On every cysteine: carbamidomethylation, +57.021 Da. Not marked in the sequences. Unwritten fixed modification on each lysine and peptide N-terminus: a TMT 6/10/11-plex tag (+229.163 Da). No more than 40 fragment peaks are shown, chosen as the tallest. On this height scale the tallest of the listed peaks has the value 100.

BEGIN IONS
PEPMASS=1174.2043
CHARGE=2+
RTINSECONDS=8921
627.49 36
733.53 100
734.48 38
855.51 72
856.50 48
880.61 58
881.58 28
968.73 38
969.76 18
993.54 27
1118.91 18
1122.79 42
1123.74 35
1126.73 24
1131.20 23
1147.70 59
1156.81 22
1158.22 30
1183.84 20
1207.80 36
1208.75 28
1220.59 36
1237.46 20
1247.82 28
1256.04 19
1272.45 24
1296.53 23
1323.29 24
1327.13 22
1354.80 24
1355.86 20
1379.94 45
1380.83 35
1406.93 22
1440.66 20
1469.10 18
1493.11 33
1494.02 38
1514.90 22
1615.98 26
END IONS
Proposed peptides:
  AVAGVIDLGTVEIFPIFK, probability 99%
Formula: C107[13C]8H185N21[15N]2O28
Theoretical neutral mass: 2346.3969 Da
Backbone bonds with an ion: 8 of 17
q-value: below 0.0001
Organism: Homo sapiens
Neutral mass: 2346.394 Da
Order not fixed by the main ion series: A1-V5, I6-D7, G9-T10, P15-K18
Identified fragments: 627.49 is b5 | 733.53 is y4 | 734.48 is y4 iso1 | 855.51 is b7 | 856.50 is b7 iso1 | 880.61 is y5 | 881.58 is y5 iso1 | 968.73 is b8 | 969.76 is b8 iso1 | 993.54 is y6 | 1122.79 is y7 | 1123.74 is y7 iso1 | 1126.73 is b10 | 1207.80 is b11-H2O | 1208.75 is b11-H2O iso1 | 1354.80 is b12 | 1355.86 is b12 iso1 | 1379.94 is y10 | 1380.83 is y10 iso1 | 1493.11 is y11 | 1494.02 is y11 iso1

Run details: Sample organism: Homo sapiens. The proteins had been digested by trypsin. The fragmentation method was CID, and the measurements were made on Orbitrap Fusion. Fragments were measured at unit resolution, so match them within 0.5 m/z.